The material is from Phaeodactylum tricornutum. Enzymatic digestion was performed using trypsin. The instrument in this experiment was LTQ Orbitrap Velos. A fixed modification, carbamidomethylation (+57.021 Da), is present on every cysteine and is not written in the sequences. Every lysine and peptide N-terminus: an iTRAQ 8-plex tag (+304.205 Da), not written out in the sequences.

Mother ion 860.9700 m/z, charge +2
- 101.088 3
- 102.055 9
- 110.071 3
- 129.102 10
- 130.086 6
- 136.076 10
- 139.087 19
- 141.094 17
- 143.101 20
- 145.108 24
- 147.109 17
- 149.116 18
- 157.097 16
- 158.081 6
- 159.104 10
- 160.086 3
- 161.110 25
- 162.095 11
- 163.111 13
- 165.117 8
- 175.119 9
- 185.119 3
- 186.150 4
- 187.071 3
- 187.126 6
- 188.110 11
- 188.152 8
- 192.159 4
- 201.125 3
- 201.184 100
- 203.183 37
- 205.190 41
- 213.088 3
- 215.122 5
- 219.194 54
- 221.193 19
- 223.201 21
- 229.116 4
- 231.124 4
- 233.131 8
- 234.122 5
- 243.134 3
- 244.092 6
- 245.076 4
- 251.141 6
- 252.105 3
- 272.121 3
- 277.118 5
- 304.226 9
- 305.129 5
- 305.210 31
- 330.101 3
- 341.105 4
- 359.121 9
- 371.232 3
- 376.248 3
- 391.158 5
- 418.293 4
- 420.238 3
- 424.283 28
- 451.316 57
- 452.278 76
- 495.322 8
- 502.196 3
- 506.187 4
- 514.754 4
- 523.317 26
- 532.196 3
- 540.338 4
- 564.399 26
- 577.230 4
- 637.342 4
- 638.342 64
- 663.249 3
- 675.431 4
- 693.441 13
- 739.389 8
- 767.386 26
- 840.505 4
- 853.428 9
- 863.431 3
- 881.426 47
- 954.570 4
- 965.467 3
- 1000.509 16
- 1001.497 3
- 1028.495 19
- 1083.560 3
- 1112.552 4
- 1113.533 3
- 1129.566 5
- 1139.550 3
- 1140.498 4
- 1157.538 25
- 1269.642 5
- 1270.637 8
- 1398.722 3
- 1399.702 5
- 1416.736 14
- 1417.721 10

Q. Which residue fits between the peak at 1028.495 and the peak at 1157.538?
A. Peak-to-peak difference 129.043; matches glutamate (E), residue mass 129.043.

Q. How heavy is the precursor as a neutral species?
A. The neutral mass is 1719.925 Da, from (m/z − 1.00728) × 2.

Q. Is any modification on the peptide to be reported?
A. None to report.

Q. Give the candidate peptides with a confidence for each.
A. FADENFELK (confident)

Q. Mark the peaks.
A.
- imm. E, 102.055
- whole tag, 305.210
- int(DEN-H2O), 341.105
- int(DEN), 359.121
- int(ENF), 391.158
- a1, 424.283
- y1, 451.316
- b1, 452.278
- a2, 495.322
- int(DENF), 506.187
- b2, 523.317
- y2, 564.399
- b3, 638.342
- y3-H2O, 675.431
- y3, 693.441
- a4, 739.389
- b4, 767.386
- y4, 840.505
- a5, 853.428
- b5, 881.426
- b6, 1028.495
- b7-NH3, 1140.498
- b7, 1157.538
- y8, 1269.642
- y8 13C, 1270.637